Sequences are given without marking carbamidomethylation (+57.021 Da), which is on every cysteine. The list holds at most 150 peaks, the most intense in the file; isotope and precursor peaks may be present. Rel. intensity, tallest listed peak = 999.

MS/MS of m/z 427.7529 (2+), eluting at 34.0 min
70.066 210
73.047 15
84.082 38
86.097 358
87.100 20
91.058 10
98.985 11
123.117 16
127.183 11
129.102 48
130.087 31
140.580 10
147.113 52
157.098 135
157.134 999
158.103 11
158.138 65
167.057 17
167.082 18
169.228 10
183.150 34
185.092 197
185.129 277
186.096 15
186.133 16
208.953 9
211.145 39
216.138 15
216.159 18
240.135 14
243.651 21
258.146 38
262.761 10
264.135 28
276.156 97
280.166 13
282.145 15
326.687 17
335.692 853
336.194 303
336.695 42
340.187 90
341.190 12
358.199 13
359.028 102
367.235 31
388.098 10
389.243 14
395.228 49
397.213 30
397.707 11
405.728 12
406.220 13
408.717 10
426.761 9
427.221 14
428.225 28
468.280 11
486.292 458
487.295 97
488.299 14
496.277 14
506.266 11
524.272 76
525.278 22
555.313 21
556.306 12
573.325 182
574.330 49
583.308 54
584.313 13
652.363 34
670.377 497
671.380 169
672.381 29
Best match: ALPSPIEK, probability 99%
PTMs: none; Elemental formula: C39H67N9O12; Precursor mass error: +0.4 ppm
What each peak is:
70.07	imm P
84.08	imm K-NH3
86.10	imm L/I
87.10	imm L/I iso1
129.10	y1-H2O
130.09	y1-NH3
147.11	y1
157.10	internal PS-CO
157.13	a2
158.10	internal PS-CO iso1
158.14	a2 iso1
167.08	internal PS-H2O
183.15	internal LP-CO
185.09	internal PS
185.13	b2
186.10	internal PS iso1
186.13	b2 iso1
211.15	internal LP
243.65	y4++
258.15	y2-H2O
264.14	internal PSP-H2O
276.16	y2
282.15	internal PSP
326.69	y6-H2O++
335.69	y6++
336.19	y6++ iso1
336.70	y6++ iso2
340.19	internal PIE
341.19	internal PIE iso1
389.24	y3
395.23	internal LPSP
427.22	internal SPIE
468.28	y4-H2O
486.29	y4
487.30	y4 iso1
488.30	y4 iso2
524.27	internal PSPIE
525.28	internal PSPIE iso1
555.31	y5-H2O
573.33	y5
574.33	y5 iso1
652.36	y6-H2O
670.38	y6
671.38	y6 iso1
672.38	y6 iso2

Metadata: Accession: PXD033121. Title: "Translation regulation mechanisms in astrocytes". Species: Mus musculus. Proteins were subjected to digestion with trypsin. Spectra were recorded on Q Exactive HF using HCD fragmentation.